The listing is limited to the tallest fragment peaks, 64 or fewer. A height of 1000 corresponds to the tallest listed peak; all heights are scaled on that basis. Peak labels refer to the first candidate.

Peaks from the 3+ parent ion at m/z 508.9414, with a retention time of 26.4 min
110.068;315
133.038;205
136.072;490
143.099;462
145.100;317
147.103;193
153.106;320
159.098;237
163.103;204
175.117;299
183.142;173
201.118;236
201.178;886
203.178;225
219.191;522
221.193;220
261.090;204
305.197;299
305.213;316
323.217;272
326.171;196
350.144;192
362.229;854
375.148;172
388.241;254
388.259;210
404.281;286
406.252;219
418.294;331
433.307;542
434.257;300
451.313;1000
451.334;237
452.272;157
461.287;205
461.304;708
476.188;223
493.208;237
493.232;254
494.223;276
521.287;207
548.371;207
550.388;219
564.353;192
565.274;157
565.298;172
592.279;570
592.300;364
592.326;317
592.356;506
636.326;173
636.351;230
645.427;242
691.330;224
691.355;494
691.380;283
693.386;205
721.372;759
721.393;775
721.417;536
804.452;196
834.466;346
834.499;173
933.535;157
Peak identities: 175.117 [y1]; 592.279 [y5]; 691.355 [y6]; 804.452 [y7]; 362.229 [b1]; 461.304 [b2]; 721.393 [b4]; 834.466 [b5]; 933.535 [b6]; 375.148 [y3-NH3]; 476.188 [y4-NH3]; 433.307 [a2]; 564.353 [a3]; 693.386 [a4]; 305.213 [tag ion]
Ranked matches: {"[iTRAQ8plex]-GVMEIVVTGC[Carbamidomethyl]R": "98%"}
Elemental formula: C57[13C]7H113N18[15N]O19S2 | Calculated mass: 1523.8107 Da | Precursor mass error: -5.4 ppm | Bonds covered: 6 of 10 | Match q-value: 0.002

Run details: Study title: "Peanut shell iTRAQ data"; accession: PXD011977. The material is from Arachis hypogaea. Proteins were subjected to digestion with trypsin. The instrument used was TripleTOF 5600.